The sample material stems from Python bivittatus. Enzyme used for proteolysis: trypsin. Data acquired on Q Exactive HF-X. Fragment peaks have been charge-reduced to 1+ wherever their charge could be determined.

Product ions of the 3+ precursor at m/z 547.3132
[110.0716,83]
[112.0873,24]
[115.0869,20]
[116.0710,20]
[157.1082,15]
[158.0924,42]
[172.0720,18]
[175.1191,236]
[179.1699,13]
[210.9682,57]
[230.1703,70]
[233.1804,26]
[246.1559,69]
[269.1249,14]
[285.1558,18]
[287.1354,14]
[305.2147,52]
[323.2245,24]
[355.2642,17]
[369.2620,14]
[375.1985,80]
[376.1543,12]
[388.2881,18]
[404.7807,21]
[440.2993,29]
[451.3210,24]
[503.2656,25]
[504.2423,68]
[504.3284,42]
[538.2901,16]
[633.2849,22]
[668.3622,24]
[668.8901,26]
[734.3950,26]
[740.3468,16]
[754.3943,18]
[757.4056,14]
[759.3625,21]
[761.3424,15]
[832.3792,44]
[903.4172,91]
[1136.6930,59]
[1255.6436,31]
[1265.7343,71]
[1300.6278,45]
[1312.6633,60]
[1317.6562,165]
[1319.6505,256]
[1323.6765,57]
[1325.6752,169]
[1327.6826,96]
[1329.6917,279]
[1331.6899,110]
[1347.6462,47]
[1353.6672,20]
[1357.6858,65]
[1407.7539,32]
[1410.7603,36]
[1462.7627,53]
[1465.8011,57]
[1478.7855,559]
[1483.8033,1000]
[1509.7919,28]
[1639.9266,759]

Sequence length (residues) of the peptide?
9 amino acid residues.

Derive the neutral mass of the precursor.
1638.918 Da; that is (m/z − 1.00728) times 3.

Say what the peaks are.
y(1)	175.12
y(3)	375.20
y(4)	504.24
y(5)	633.28
y(6)	761.34
y(7)	832.38
y(8)	903.42
b(1)(2+)	369.26
b(2)(2+)	404.78
b(3)(2+)	440.30
b(4)(2+)	504.33
b(5)	1136.69
b(6)	1265.73
b(7)(2+)	668.89
y(1)-18	157.11
y(1)-17	158.09
y(2)-17	287.14
prec	1639.93
Imm-R-17	112.09
tag ion	305.21

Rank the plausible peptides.
- (tmtpro)-K(tmtpro)AAQEEAER: 99%

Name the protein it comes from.
Plectin isoform X1 (LOC103048428, A0A9F3QTW4), residues 1490 to 1498.

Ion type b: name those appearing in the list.
b1, b2, b3, b4, b5, b6 and b7.